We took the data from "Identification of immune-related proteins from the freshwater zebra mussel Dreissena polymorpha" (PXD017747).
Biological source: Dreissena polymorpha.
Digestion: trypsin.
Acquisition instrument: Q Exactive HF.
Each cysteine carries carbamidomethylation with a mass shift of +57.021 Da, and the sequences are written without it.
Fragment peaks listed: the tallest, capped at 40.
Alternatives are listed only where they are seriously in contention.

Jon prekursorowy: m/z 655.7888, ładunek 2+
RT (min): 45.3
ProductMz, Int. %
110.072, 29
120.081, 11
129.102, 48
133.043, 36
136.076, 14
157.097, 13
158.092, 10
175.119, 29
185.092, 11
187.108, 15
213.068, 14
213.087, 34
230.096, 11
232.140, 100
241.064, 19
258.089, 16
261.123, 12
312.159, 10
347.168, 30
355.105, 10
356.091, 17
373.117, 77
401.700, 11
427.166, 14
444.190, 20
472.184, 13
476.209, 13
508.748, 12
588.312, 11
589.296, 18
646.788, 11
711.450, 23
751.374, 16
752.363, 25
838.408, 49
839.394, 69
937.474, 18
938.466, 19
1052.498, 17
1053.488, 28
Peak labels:
133.04 → a1
136.08 → Y immonium
158.09 → y1-NH3
175.12 → y1
185.09 → internal PD-CO
187.11 → internal VS
213.09 → internal PD
230.10 → a2
232.14 → y2
258.09 → b2
347.17 → y3
355.11 → b3-H2O
373.12 → b3
444.19 → a4
472.18 → b4
476.21 → y4
589.30 → y5
646.79 → precursor-H2O²⁺
752.36 → y6
839.39 → y7
938.47 → y8
1053.49 → y9
Plausible peptides:
  CPDVSYIEN[Deamidated]GR - 99%
Formula: C54H83N15O21S
Precursor mass error: +1.7 ppm
Share of listed intensity explained: 64%
Source protein: Sushi, von Willebrand factor type A, EGF and pentraxin domain-containing protein 1 (DPMN_153634, A0A9D4FP90)
Location: 93-103
Observed mass: 1309.563 Da
Order taken from the database: C1-P2